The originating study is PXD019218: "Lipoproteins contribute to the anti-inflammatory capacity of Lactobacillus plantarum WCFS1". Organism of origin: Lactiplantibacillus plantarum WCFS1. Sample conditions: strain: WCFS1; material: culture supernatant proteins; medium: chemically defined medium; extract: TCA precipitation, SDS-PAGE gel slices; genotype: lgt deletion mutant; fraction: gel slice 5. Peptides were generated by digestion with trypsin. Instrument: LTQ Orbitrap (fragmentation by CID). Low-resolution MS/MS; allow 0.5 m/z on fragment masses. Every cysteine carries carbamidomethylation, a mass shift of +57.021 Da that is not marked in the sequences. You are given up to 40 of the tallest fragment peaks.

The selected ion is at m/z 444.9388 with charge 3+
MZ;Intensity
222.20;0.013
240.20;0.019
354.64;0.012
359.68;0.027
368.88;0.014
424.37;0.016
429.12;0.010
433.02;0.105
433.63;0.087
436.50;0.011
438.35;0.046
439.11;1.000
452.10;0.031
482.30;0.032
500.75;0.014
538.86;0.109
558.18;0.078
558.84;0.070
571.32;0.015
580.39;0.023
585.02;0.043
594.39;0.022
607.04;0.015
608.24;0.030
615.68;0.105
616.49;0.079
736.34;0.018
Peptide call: QKLVKQYQAVK (confidence 99%)
Calculated monoisotopic mass: 1331.7925 Da; Bond coverage: 4 of 10; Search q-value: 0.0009; From protein: Lipoprotein (lp_0473, F9UKV7); Organism: Lactiplantibacillus plantarum; Order taken from the database: Q1-K2, K5-Q6, Y7-K11
Peak labels: 608.24 [y5], 433.02 [y7^2+], 482.30 [y8^2+], 538.86 [y9^2+], 580.39 [b5-NH3], 585.02 [b10-H2O^2+], 439.11 [parent-H2O^3+]